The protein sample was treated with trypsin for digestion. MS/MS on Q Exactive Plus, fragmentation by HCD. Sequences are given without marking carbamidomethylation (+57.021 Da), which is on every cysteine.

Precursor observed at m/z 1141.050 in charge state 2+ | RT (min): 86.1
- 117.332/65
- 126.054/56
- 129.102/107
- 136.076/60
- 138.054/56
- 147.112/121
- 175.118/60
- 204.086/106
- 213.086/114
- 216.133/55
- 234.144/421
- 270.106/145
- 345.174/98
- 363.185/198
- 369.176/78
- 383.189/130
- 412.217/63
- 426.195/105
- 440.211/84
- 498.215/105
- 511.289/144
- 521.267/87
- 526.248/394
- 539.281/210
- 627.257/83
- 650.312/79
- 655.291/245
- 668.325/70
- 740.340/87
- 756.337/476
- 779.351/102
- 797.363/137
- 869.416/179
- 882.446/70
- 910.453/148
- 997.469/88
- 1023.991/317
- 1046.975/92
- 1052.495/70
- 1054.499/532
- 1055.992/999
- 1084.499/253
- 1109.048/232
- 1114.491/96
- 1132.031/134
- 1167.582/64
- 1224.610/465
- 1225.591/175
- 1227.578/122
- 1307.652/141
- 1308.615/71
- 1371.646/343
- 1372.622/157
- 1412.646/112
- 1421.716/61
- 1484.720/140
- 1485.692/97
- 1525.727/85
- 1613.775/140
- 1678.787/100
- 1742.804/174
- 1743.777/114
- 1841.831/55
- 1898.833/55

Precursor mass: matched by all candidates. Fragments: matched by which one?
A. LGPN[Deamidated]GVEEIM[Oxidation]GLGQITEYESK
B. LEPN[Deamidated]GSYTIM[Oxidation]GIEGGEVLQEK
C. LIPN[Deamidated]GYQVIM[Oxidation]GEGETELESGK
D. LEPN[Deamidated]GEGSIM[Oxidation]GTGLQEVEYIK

Option A. Match counts for b and y ions: 27 for A, 2 for B, 2 for C and 2 for D.

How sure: 0.98
Peak identities: {"1055.992": "y19++", "1054.499": "y9", "756.337": "y6", "1224.610": "y11", "234.144": "y2", "526.248": "y4", "1371.646": "y12", "1023.991": "y19-CH4SO++", "1084.499": "y20++", "655.291": "y5", "1109.048": "prec-CH4SO++", "539.281": "b6", "363.185": "y3", "869.416": "y7", "1742.804": "y15", "910.453": "b9", "270.106": "internal-GPN[Deamidated]", "1484.720": "y13", "1613.775": "y14", "797.363": "b8", "1132.031": "prec-H2O++", "383.189": "b4", "1227.578": "b12", "147.112": "y1", "213.086": "internal-PN[Deamidated]", "1412.646": "b14", "129.102": "y1-H2O", "498.215": "internal-PN[Deamidated]GVE", "779.351": "b8-H2O", "345.174": "y3-H2O", "1114.491": "b11", "1046.975": "y19-H2O++", "997.469": "y8", "521.267": "b6-H2O", "1525.727": "b15", "440.211": "b5", "627.257": "internal-PN[Deamidated]GVEE", "650.312": "b7-H2O", "369.176": "internal-PN[Deamidated]GV", "882.446": "a9", "668.325": "b7", "1052.495": "y20-CH4SO++", "1167.582": "y10", "412.217": "a5", "136.076": "Y immonium", "216.133": "y2-H2O"}